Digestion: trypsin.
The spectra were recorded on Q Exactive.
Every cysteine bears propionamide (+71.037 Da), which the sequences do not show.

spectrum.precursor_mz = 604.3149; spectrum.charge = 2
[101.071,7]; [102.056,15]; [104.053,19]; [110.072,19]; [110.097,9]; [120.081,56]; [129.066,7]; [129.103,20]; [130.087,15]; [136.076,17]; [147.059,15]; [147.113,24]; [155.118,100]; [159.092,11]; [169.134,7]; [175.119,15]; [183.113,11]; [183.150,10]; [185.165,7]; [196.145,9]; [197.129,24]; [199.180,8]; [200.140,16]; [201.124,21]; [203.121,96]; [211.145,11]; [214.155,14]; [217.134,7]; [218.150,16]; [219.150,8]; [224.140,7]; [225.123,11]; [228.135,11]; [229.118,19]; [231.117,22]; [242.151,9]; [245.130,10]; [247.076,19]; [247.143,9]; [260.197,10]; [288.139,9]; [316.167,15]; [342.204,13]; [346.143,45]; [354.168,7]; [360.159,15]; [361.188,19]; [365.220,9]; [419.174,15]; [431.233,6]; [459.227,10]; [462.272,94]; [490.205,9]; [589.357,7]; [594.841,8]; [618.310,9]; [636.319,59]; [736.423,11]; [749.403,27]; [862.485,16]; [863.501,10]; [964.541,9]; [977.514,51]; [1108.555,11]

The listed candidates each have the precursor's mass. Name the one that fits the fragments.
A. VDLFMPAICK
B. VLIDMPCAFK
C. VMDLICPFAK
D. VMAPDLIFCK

Option C. Count the b and y ions that match: 2 for A, 4 for B, 12 for C and 4 for D.

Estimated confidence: 99%
Labelled peaks:
| m/z | ion |
|---|---|
| 104.053 | M immonium |
| 120.081 | F immonium |
| 129.103 | y1-H2O |
| 130.087 | y1-NH3 |
| 147.113 | y1 |
| 200.140 | y2-H2O |
| 201.124 | y2-NH3 |
| 203.121 | a2 |
| 217.134 | PF-CO internal |
| 218.150 | y2 |
| 229.118 | DL internal |
| 231.117 | b2 |
| 245.130 | PF internal |
| 247.076 | MD internal |
| 288.139 | IC internal |
| 316.167 | PFA internal |
| 342.204 | DLI internal |
| 346.143 | b3 |
| 360.159 | MDL internal |
| 365.220 | y3 |
| 419.174 | CPF internal |
| 431.233 | a4 |
| 459.227 | b4 |
| 462.272 | y4 |
| 636.319 | y5 |
| 749.403 | y6 |
| 862.485 | y7 |
| 977.514 | y8 |
| 1108.555 | y9 |